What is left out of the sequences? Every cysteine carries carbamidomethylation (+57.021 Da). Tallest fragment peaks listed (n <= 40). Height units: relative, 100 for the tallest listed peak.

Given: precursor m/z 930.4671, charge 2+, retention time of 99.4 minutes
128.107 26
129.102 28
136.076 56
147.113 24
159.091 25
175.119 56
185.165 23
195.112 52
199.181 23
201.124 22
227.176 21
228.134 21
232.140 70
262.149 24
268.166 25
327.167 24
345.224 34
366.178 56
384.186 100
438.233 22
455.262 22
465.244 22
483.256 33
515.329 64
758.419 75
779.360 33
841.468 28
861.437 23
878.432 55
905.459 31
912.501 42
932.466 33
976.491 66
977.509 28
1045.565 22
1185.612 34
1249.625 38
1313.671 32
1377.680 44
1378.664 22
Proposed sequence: [Acetyl]-LGNGVQCLAM[Oxidation]GWGLLGR (75%)
Measured neutral mass: 1858.920 Da
Explained peaks:
a1: 128.107
immonium W: 159.091
y1: 175.119
b2-H2O: 195.112
int(LL-CO): 199.181
int(LL): 227.176
int(VQ): 228.134
y2: 232.140
b3: 327.167
y3: 345.224
b4-H2O: 366.178
b4: 384.186
a5: 455.262
b5-H2O: 465.244
b5: 483.256
y5: 515.329
y7: 758.419
y8-CH4SO: 841.468
y8: 905.459
y9-CH4SO: 912.501
y9: 976.491
y11-CH4SO: 1185.612
y11: 1249.625
y12-CH4SO: 1313.671
y12: 1377.680

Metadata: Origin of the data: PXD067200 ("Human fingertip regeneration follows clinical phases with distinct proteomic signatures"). Sample source (organism): Homo sapiens. Sample details: material: wound fluid; clinical group: fingertip amputation wound; treatment: silicone finger cap. Digestion protease: trypsin. The mass spectrometer used for acquisition was Q Exactive HF.